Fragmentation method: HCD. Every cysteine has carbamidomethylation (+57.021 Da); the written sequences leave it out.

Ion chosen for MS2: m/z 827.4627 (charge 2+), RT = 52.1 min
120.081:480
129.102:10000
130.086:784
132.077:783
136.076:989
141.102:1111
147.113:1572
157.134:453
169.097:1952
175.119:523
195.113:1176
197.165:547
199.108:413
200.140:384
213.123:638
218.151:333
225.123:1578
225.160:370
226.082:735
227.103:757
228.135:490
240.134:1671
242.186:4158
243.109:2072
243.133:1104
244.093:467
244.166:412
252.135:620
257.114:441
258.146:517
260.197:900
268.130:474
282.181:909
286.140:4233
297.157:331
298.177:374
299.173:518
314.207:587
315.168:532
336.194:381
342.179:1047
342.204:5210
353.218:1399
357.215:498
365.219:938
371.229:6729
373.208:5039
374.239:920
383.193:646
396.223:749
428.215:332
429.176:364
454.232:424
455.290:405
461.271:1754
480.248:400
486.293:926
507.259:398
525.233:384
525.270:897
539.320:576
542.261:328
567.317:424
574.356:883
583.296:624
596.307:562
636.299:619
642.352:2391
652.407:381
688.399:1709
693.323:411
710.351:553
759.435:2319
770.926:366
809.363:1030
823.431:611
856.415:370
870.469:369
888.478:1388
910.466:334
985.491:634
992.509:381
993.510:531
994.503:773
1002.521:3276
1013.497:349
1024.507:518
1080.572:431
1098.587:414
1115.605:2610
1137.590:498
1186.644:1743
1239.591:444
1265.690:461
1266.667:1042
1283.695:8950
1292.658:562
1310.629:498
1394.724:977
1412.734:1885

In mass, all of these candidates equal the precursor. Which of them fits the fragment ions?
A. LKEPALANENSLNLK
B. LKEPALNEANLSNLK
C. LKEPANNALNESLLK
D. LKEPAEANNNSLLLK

B; LKEPALNEANLSNLK.

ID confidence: secure
Peak labels:
147.11 → y1+
260.20 → y2+
374.24 → y3+
461.27 → y4+
574.36 → y5+
688.40 → y6+
759.44 → y7+
888.48 → y8+
1002.52 → y9+
1115.61 → y10+
1186.64 → y11+
1283.70 → y12+
642.35 → y12++
1412.73 → y13+
770.93 → y14++
242.19 → b2+
371.23 → b3+
539.32 → b5+
652.41 → b6+
1080.57 → b10+
1394.72 → b13+
129.10 → y1-H2O+
130.09 → y1-NH3+
357.22 → y3-NH3+
870.47 → y8-H2O+
985.49 → y9-NH3+
1098.59 → y10-NH3+
1265.69 → y12-H2O+
1266.67 → y12-NH3+
225.16 → b2-NH3+
353.22 → b3-H2O+
141.10 → internal PA-CO
169.10 → internal PA
199.11 → internal EP-CO
200.14 → internal LN-CO
226.08 → internal NE-H2O
227.10 → internal EP
228.14 → internal LN
240.13 → internal KE-H2O
244.09 → internal NE
258.15 → internal KE
282.18 → internal PAL
297.16 → internal NLS-H2O
299.17 → internal ALN
315.17 → internal NLS
396.22 → internal PALN
428.22 → internal ALNE
429.18 → internal NEAN
525.27 → internal PALNE
596.31 → internal PALNEA